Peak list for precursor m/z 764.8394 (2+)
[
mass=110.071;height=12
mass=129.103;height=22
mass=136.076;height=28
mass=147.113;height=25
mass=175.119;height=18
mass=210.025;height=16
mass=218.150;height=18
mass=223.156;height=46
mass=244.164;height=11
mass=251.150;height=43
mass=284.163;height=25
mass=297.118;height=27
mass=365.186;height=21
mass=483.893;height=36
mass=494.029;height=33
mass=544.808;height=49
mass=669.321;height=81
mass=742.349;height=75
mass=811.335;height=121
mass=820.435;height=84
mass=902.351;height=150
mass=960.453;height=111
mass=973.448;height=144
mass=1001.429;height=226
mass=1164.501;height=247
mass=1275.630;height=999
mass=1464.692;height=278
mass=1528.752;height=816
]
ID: [Acetyl]-AVDREEC[Carbamidomethyl]VYM[Oxidation]AK 99%
Precursor mass error: -3.6 ppm
Intensity explained: 25%
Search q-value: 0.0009
Protein: 14-3-3-like protein (P52908)
Position in protein: 2-13
Protein's organism: Chlamydomonas reinhardtii
Assigned peaks:
129.103: y(1)-H2O
136.076: immonium Y
147.113: y(1)
218.150: y(2)
365.186: y(3)
742.349: b(6)
902.351: b(7)
973.448: a(8)
1001.429: b(8)
1164.501: b(9)

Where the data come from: The sample was taken from Chlamydomonas reinhardtii. Conditions of this sample: material: cells, membrane-enriched pellet; treatment: UV-B; time: 16 h; medium: High Salt Medium. Cleavage enzyme: trypsin. The mass spectrometer was Q Exactive HF.